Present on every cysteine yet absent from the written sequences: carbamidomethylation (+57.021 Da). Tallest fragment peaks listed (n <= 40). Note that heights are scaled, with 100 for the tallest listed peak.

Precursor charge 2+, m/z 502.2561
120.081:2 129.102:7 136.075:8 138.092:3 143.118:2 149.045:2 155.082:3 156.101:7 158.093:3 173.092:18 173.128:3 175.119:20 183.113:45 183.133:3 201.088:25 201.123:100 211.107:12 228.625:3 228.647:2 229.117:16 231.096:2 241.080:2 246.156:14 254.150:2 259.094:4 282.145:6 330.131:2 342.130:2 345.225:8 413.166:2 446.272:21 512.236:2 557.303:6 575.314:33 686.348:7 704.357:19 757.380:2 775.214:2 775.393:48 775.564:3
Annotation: y1 175.119 | y2 246.156 | y3 345.225 | y4 446.272 | y5 575.314 | y6 704.357 | y7 775.393 | b2 229.117 | y1-17 158.093 | y5-18 557.303 | y6-18 686.348 | y7-18 757.380 | b2-18 211.107 | b3-18 282.145 | a2 201.123 | int(AE-28) 173.092 | int(AE) 201.088 | int(ET) 231.096 | int(EE-18) 241.080 | int(EE) 259.094 | int(AEE) 330.131
Assignment: EVAEETVAR
Match probability: 99%
PTMs: none | Chemical formula: C41H70N12O17 | Explained intensity: 78% | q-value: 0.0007 | From protein: Sulfotransferase (SULT1E1, F1NMA2) | Residues the ladder does not order: E1-V2

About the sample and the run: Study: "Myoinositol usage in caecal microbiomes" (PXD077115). The sample originates from Gallus gallus. The sample: material: enrichment culture cell pellet from caecal digesta; treatment: 13C-labelled myo-inositol, 1 mM; dose: 1 mM; time: 8 hour incubation; medium: anaerobic minimal medium, 39 °C. The digesting enzyme was trypsin. Instrument used: Q Exactive HF. Fragmentation used: HCD.